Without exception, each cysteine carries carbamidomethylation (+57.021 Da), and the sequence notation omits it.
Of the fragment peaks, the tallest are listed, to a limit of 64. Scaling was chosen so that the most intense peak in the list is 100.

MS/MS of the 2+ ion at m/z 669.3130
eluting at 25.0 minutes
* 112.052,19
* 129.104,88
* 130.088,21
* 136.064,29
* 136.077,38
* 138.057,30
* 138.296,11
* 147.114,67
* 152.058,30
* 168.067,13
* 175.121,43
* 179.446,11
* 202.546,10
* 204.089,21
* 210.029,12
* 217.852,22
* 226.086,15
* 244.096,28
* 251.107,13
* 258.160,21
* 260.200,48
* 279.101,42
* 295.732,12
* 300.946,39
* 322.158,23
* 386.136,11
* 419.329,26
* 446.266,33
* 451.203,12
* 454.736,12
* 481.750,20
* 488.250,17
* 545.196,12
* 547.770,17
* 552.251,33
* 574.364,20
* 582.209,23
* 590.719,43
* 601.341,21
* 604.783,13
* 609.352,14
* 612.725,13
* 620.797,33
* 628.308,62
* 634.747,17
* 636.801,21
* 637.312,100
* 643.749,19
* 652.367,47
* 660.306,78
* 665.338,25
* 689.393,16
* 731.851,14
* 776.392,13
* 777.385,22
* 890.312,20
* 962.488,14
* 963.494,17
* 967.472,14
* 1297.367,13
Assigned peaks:
  175.121 y1
  226.086 b2-H2O
  244.096 b2
  258.160 y2-CH4SO
  322.158 y2
  451.203 y3
  454.736 y7 2+
  488.250 y4-CH4SO
  545.196 b5
  547.770 y9 2+
  552.251 y4
  601.341 y5-CH4SO
  637.312 p-CH4SO 2+
  660.306 p-H2O 2+
  665.338 y5
Best candidate: ENADDKITEM(+15.99)R [confident]
Chemical formula: C52H88N16O23S
Calculated monoisotopic mass: 1336.5929 Da
Explained intensity: 29%
Bond coverage: 8 of 10
Source protein: Serine--tRNA ligase (serS, A0AAW8RA39)
Residues: 67-77
Residues the ladder does not order: E1-N2, A3-D4

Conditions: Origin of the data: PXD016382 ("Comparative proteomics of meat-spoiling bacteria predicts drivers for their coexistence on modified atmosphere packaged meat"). Conditions of this sample: material: bacterial cells; medium: meat simulation medium; time: exponential growth phase. Protease: trypsin. Data were collected with HCD fragmentation on Q Exactive HF-X.